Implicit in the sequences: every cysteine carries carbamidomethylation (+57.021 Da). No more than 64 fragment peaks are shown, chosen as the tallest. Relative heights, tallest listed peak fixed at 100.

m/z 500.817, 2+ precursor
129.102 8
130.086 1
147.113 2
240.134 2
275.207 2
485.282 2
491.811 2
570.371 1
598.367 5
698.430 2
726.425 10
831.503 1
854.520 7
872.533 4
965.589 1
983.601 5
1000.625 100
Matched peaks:
- y1, 147.113
- y2, 275.207
- y7, 872.533
- b4, 485.282
- b5, 598.367
- b6, 726.425
- b7, 854.520
- y1-H2O, 129.102
- y1-NH3, 130.086
- a5, 570.371
- a6, 698.430
- parent-H2O²⁺, 491.811
- parent, 1000.625
Leading candidate: KRAELQKK
Est. probability: 0.55
Next best: RLSGALQKK 0.35
The evidence is split between these peptides.

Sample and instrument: Taxon: Homo sapiens. Detergent lysis, W6/32 anti-HLA class I immunoprecipitation, acid elution, reversed-phase prefractionation pooled into two fractions (odd/even), nano-UPLC-MS/MS on Orbitrap Fusion Lumos, unspecific cleavage, label-free. No protease was used to prepare these peptides. The experiment used Orbitrap Fusion Lumos as its mass spectrometer.